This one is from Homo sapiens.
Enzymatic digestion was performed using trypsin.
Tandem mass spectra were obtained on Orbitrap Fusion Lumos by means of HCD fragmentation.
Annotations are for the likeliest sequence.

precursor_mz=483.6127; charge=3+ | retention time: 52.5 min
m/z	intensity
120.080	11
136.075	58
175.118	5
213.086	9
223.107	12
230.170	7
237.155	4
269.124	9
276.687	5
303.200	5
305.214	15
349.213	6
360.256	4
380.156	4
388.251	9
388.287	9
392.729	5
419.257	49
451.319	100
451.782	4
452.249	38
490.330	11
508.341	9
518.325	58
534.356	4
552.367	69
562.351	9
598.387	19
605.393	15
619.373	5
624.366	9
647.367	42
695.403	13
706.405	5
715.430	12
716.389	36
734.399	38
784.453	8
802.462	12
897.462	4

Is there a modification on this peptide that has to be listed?
Yes, this peptide carries a TMTpro tag on the N-terminus and a TMTpro tag on K7.

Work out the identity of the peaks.
136.075 is imm Y; 276.687 is y2^2; 305.214 is tag ion; 349.213 is y3-18^2; 392.729 is y4-18^2; 419.257 is b1; 451.319 is y1; 490.330 is a2; 518.325 is b2; 534.356 is y2-18; 552.367 is y2; 619.373 is a3; 647.367 is b3; 706.405 is a4; 715.430 is y3; 716.389 is b4-18; 734.399 is b4; 784.453 is y4-18; 802.462 is y4; 897.462 is b5

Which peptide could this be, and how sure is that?
[+304.2071]-NVESYTK[+304.2071] (prob. 99%)

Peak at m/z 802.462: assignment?
The peak at m/z 802.462 belongs to y4, i.e. the last 4 residues (SYTK), charge 1+.

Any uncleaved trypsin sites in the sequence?
None.

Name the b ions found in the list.
b1, b2, b3, b4 and b5.